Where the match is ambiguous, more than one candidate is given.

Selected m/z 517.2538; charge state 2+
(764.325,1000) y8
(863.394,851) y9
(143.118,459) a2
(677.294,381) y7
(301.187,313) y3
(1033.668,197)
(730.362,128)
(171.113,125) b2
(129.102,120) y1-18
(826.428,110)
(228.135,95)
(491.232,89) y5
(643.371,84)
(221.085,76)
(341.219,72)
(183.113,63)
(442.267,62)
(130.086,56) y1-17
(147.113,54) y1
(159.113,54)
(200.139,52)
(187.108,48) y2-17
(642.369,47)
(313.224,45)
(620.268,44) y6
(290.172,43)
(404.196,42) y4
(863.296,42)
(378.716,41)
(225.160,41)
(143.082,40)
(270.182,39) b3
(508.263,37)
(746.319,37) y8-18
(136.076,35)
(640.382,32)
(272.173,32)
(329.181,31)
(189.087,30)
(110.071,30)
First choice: AVVSGESCPGK (almost certain, 99%)
Molecular formula: C42H72N12O16S | Matched intensity: 71% | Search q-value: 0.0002 | Order not fixed by the main ion series: A1-V2, P9-G10

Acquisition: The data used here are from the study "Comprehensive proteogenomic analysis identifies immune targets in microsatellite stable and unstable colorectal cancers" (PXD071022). The biological source of the sample is Homo sapiens. Recorded for this sample: material: primary tumor tissue (colon); clinical group: colorectal adenocarcinoma; extract: HLA class I peptides (W6/32 immunoprecipitation). Note that the peptides were measured with no protease digestion. Measured on Orbitrap Ascend.